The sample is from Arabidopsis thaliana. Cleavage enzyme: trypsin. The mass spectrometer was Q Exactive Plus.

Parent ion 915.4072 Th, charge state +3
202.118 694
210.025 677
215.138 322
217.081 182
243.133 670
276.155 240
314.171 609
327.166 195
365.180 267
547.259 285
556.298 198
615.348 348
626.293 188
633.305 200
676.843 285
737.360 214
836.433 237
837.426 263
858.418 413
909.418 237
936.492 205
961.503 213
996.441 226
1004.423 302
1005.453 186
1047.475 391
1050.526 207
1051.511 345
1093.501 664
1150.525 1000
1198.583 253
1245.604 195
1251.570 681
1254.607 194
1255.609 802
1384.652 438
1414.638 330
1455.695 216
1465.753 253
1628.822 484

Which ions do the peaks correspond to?
276.155 y2 +EK; 633.305 y5 +ELD; 909.418 y7 +FE; 996.441 y8 +S; 1093.501 y9 +P; 547.259 y9++; 1150.525 y10 +G; 1251.570 y11 +T; 626.293 y11++; 1414.638 y12 +Y; 243.133 b2 +LE; 314.171 b3 +A; 556.298 b5 +LE; 1004.423 b9; 215.138 a2; 327.166 internal-PTQ

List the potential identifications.
LEALEMSDDPTQYTGPSFEELDEK
Confidence in the match: very high

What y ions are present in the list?
y2, y5, y7, y8, y9, y10, y11 and y12.